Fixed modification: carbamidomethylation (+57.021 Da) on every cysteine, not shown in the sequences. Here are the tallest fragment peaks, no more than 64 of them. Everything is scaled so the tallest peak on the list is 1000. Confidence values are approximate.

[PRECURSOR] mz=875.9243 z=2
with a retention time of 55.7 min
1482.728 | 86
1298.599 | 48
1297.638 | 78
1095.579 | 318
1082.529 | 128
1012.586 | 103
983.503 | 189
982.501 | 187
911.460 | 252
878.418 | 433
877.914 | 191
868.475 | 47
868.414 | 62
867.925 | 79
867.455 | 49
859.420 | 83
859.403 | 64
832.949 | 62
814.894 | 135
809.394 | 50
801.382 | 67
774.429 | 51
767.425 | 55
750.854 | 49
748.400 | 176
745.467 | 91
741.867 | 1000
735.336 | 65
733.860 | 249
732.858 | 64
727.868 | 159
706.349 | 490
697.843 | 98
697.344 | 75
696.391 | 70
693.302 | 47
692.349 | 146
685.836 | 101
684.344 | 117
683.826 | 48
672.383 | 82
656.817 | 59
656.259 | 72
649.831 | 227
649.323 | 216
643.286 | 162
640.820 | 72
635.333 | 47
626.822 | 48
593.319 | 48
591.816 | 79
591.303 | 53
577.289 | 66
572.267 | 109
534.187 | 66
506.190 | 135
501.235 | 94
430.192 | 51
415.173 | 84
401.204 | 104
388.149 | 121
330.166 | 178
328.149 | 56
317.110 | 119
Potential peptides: {"TEVAPHLYAISDNAYS": "99%"}
PTMs: none | Molecular formula: C78H115N19O27 | Monoisotopic mass: 1749.8210 Da | Matched intensity: 50% | Observed mass: 1749.834 Da
Labelled peaks: 317.11 [int SDN] | 330.17 [b3] | 388.15 [int SDNA] | 401.20 [b4] | 430.19 [int ISDN] | 591.82 [b11++] | 649.32 [b12++] | 656.26 [y6] | 697.34 [b13-H2O++] | 697.84 [b13-NH3++] | 706.35 [b13++] | 732.86 [b14-H2O++] | 741.87 [b14++] | 748.40 [b7] | 814.89 [b15-NH3++] | 911.46 [b8] | 982.50 [b9] | 983.50 [b9 13C] | 1095.58 [b10] | 1297.64 [b12] | 1482.73 [b14]

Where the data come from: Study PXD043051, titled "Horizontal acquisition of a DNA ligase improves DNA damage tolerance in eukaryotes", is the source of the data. The sample was obtained from Adineta vaga. Conditions of this sample: material: whole animal soluble protein extract. The digestion used trypsin. Measured on timsTOF Pro.